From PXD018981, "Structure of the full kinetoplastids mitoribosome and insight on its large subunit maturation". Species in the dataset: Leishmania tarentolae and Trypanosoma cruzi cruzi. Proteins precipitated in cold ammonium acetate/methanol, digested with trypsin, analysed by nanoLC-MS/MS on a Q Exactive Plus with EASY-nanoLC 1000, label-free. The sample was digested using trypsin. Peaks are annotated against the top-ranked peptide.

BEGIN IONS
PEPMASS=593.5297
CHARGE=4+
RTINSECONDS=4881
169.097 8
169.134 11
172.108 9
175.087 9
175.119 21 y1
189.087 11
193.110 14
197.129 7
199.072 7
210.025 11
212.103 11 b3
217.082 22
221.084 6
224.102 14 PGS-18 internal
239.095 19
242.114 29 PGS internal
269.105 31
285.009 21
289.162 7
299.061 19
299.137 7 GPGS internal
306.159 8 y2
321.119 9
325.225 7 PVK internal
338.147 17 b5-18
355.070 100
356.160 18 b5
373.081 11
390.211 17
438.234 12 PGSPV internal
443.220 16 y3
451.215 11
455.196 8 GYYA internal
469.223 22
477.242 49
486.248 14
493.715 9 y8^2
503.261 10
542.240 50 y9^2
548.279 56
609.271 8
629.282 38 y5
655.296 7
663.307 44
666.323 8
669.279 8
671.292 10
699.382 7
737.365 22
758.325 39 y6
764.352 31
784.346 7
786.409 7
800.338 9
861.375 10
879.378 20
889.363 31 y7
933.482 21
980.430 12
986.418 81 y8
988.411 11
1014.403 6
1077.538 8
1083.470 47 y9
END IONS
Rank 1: GGPGSPVKGPGYYAPPMEGEHMR
Match probability: 90%
PTMs: none
Chemical formula: C104H155N29O31S2
Calculated monoisotopic mass: 2370.0885 Da
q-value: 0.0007
Species: Leishmania tarentolae
Peptide ends: one end was not made by the enzyme